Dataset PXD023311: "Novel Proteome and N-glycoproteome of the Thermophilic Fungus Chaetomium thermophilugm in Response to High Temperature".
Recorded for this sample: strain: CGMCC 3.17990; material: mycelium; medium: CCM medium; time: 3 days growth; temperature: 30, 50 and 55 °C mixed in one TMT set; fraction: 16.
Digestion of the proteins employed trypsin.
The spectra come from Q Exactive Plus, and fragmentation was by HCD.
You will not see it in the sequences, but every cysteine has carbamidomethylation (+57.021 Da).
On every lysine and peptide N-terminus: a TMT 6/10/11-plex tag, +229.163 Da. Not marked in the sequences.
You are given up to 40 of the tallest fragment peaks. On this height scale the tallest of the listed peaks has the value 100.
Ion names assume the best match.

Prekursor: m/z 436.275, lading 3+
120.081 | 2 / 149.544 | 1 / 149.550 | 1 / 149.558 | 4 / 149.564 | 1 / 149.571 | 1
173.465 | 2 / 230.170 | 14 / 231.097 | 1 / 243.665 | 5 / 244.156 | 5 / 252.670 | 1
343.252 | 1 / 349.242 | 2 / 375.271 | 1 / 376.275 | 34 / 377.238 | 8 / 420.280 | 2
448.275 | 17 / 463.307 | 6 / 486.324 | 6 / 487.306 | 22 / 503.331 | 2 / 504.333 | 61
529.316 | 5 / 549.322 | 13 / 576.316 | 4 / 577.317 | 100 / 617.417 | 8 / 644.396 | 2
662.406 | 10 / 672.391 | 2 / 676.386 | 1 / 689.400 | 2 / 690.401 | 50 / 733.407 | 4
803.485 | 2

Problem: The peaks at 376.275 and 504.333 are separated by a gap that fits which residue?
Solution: The residue matching the gap of 128.058 is glutamine (Q), residue mass 128.059.

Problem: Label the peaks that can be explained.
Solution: y1 +K 376.275, y2 +Q 504.333, y2^2 252.670, y3 +I 617.417, b1 +F 377.238, b2 +A 448.275, b3 +E 577.317, b4 +L 690.401, b5 +I 803.485, y2-H2O 486.324, y2-NH3 487.306, y2-NH3^2 244.156, b4-H2O 672.391, a1 349.242, a2 420.280, a3 549.322, a4 662.406, F immonium 120.081, tag ion 230.170

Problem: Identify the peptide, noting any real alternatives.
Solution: FAELIQK 0.99

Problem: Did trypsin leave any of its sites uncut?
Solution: Missed cleavages: none.

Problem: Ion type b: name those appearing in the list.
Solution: b1, b2, b3, b4 and b5.